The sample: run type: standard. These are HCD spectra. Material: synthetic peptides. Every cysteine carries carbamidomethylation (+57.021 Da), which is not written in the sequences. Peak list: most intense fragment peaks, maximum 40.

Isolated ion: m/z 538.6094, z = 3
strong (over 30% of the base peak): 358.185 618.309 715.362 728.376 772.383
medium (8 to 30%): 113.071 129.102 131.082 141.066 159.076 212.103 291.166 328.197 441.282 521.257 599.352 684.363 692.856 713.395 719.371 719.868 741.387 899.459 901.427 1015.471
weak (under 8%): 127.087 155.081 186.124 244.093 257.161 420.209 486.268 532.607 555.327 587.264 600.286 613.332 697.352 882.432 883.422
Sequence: GTAGKAINEGPPTESGK
Confidence in the match: firm, 99%
Chemical formula: C67H112N20O26 | Mass error: +0.4 ppm | Explained intensity: 91% | Cleavages seen: 11 of 16 | Neutral mass: 1612.806 Da | Order not shown by the fragments: G1-T2, G4-A6, S15-K17
Fragment ions:
618.309: y6
715.362: y7
358.185: y7++
772.383: y8
728.376: y15++
131.082: a2
159.076: b2
692.856: y14++
291.166: y3
129.102: y1-H2O
899.459: b10
599.352: b7
713.395: b8
1015.471: y10
212.103: b3-H2O
521.257: y5
719.868: y15-NH3++
328.197: int AGKA
901.427: y9
141.066: b2-H2O
719.371: y15-H2O++
882.432: b10-NH3
486.268: b6
186.124: y2-H2O
127.087: int GP-CO
420.209: y4
883.422: y9-H2O
257.161: int AGK
244.093: int NE
697.352: y7-H2O
532.607: prec-H2O+++
155.081: int GP